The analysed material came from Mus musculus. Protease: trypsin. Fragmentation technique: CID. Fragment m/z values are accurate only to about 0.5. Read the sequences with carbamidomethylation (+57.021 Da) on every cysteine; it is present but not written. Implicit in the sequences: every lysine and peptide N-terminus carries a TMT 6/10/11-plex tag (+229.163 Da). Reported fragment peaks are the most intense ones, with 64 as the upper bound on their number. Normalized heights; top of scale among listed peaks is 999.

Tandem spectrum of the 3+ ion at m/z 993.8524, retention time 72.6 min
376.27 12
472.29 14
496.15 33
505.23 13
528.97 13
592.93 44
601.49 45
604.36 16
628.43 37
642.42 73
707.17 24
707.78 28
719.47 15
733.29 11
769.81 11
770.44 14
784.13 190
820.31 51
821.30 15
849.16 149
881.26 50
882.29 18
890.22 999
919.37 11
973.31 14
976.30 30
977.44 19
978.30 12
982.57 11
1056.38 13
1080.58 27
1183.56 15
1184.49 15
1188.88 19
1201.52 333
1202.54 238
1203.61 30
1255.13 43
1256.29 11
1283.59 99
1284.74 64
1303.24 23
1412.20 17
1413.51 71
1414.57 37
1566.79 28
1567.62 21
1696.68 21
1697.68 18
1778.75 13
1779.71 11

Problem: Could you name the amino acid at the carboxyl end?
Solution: The residue is lysine (K).

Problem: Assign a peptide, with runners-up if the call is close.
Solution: LEGNRQEQVPGEPDPQGVSEVEK (99%)

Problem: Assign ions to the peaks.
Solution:
y2: 505.23
y4: 733.29
y5: 820.31
y6: 919.37
y7: 976.30
y9: 1201.52
y9 2+: 601.49
y11: 1413.51
y11 2+: 707.78
y14: 1696.68
y14 2+: 849.16
y21 2+: 1255.13
b7: 1056.38
b8 2+: 592.93
b9: 1283.59
b9 2+: 642.42
b12: 1566.79
b12 2+: 784.13
b14: 1778.75
b14 2+: 890.22
b18 2+: 1080.58
y5 iso1: 821.30
y7 iso1: 977.44
y9 iso1: 1202.54
b9 iso1: 1284.74
y11 iso1: 1414.57
b12 iso1: 1567.62
y14 iso1: 1697.68
b14 iso1: 1779.71

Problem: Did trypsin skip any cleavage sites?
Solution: Missed sites: 1, after R5.

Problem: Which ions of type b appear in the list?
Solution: b7, b8, b9, b12, b14 and b18.

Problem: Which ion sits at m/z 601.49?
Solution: For m/z 601.49, the assignment is y9 2+: the last 9 residues (PQGVSEVEK), charge 2+.

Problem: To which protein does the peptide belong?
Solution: Opioid growth factor receptor (Ogfr, Q99PG2), residues 370 to 392.